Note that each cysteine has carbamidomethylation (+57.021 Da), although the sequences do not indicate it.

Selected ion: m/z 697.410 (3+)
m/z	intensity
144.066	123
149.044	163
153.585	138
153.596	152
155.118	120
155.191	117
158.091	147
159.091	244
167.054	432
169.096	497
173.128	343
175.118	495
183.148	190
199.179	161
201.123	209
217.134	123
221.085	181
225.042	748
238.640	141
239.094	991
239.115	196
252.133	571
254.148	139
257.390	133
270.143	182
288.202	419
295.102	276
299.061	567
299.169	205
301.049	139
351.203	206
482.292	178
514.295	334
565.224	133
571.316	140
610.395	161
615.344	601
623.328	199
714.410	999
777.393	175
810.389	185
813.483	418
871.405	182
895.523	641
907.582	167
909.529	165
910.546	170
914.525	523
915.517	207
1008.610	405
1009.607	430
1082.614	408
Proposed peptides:
- KPLSALVADLPATVVTPEIR: 0.99
Modifications: none
Formula: C95H164N24O28
Explained intensity: 46%
Bond coverage: 10 of 19
Protein: Bifunctional Phosphomannomutase/phosphoglucomutase (manB, A0A0K2GFY5)
Protein's organism: Nitrospira moscoviensis
Residues whose order the peaks leave open: K1-L6, V7-D9, P11-A12, P17-E18
Identified fragments: 158.09 (y1-NH3+), 175.12 (y1+), 252.13 (PAT-H2O internal), 270.14 (PAT internal), 288.20 (y2+), 299.17 (y5-H2O++), 482.29 (PLSAL internal), 514.30 (y4+), 610.40 (b6+), 615.34 (y5+), 714.41 (y6+), 813.48 (y7+), 895.52 (b9+), 914.53 (y8+), 1008.61 (b10+), 1009.61 (b10+ iso1), 1082.61 (y10+)

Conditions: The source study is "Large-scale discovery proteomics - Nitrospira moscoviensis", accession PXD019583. The sample was obtained from Nitrospira moscoviensis. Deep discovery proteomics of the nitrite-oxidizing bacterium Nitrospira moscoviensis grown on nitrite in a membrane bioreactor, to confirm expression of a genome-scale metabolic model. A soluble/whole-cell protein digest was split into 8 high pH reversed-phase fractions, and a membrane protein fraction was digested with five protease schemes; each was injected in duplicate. Recorded for this sample: run type: fraction series; strain: M-1; genome: NZ_CP011801.1; material: cells; medium: NOB mineral salts medium with nitrite; setting: membrane bioreactor, steady state; extract: soluble protein fraction, high pH reversed-phase fractionated; fraction: high pH fraction 8. The proteins were cleaved with trypsin. Note that the instrument was Q Exactive.